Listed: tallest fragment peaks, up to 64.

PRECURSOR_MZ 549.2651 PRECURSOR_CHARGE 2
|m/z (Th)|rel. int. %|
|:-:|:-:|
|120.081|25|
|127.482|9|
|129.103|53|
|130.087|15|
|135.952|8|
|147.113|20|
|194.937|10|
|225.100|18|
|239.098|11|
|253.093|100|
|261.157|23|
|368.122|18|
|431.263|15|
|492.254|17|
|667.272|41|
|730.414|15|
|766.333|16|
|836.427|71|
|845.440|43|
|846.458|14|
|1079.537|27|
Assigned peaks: 147.11 y1 | 261.16 y2 | 431.26 y4 | 730.41 y7 | 845.44 y8 | 253.09 b2 | 368.12 b3 | 667.27 b6 | 766.33 b7 | 129.10 y1-18 | 130.09 y1-17 | 225.10 a2
Putative peptide: DHDALDVANK
ID confidence: 99%
Modifications: none; Formula: C45H72N14O18; Precursor error: +0.7 ppm; Explained intensity: 66%; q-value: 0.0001; Source protein: 60S ribosomal protein L23a (LOC113507000, A0A7E5WZK0); Organism: Trichoplusia ni; Observed mass: 1096.516 Da; Stretches of unproven order: D1-H2, A4-D6

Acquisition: The study's record names Spodoptera frugiperda and Trichoplusia ni. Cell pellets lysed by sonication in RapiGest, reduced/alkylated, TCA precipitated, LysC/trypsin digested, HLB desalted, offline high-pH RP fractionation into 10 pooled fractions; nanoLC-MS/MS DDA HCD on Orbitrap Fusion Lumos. Recorded for this sample: strain: High Five; material: cells; extract: tryptic peptides, high pH reversed-phase prefractionated; method: MaxQuant Andromeda peak list, HCD FTMS. The protease used was trypsin. Note that fragments of known charge are reported as if singly charged.